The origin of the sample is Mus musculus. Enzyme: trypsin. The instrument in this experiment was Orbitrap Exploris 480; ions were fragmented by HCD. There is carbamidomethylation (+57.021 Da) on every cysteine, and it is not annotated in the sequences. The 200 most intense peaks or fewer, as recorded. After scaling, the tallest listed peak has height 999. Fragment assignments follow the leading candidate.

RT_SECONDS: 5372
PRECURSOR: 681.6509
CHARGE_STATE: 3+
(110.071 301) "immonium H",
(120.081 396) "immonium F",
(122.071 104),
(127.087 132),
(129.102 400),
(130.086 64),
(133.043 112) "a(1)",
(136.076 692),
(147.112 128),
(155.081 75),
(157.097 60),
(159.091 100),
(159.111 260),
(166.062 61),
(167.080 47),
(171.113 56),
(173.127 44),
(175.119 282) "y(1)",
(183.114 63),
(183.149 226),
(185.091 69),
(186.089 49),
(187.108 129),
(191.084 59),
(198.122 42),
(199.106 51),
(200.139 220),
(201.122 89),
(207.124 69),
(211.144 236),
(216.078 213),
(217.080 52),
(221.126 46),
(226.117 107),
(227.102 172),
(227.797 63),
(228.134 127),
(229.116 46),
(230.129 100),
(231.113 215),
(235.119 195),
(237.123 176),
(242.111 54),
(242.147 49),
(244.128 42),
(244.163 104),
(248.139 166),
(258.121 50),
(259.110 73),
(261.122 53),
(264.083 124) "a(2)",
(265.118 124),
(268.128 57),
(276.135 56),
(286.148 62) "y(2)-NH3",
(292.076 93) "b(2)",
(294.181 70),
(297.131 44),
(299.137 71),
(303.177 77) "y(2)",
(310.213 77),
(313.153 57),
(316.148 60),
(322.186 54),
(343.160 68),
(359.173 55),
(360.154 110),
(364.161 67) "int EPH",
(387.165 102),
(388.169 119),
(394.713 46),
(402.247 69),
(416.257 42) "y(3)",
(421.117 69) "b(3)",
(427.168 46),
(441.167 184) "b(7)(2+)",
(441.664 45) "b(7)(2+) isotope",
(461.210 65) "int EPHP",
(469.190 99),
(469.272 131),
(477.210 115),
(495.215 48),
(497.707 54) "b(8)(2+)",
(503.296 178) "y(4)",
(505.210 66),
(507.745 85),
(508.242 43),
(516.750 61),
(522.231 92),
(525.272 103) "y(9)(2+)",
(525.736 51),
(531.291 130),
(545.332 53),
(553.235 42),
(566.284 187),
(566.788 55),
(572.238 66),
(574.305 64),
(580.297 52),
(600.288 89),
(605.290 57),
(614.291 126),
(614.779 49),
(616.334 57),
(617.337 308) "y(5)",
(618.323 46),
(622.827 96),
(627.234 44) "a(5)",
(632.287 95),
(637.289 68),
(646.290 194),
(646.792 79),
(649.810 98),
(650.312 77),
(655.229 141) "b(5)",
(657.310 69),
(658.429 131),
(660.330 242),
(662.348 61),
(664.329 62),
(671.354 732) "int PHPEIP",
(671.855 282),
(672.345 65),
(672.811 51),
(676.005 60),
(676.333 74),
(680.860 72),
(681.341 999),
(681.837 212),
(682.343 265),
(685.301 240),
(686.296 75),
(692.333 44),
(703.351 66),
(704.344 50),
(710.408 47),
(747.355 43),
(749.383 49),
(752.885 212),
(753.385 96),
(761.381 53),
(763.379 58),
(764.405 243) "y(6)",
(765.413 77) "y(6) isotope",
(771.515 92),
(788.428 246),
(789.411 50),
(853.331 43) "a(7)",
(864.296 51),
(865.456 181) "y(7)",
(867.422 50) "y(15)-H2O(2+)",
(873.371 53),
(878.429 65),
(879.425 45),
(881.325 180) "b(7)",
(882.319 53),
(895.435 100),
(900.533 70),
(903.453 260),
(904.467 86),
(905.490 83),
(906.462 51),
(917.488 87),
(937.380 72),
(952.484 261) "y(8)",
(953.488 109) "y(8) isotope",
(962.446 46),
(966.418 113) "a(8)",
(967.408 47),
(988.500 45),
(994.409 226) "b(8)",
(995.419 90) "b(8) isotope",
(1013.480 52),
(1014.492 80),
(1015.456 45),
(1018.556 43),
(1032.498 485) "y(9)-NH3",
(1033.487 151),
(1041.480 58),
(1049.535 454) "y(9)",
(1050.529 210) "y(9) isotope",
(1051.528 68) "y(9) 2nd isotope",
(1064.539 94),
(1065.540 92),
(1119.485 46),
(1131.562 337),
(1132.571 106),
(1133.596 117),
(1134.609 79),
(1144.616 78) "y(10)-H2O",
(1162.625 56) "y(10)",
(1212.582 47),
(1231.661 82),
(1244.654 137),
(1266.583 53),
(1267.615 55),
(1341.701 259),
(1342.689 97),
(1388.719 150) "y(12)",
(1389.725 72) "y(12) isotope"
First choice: CMEPHPEIPSTFNSLQR (99%)
Modifications: only the fixed ones | Elemental formula: C87H135N25O28S2 | Precursor mass error: -2.0 ppm | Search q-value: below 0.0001 | Taxon: Mus musculus | Precursor neutral mass: 2041.931 Da | Stretches of unproven order: C1-M2, P4-H5, P6-E7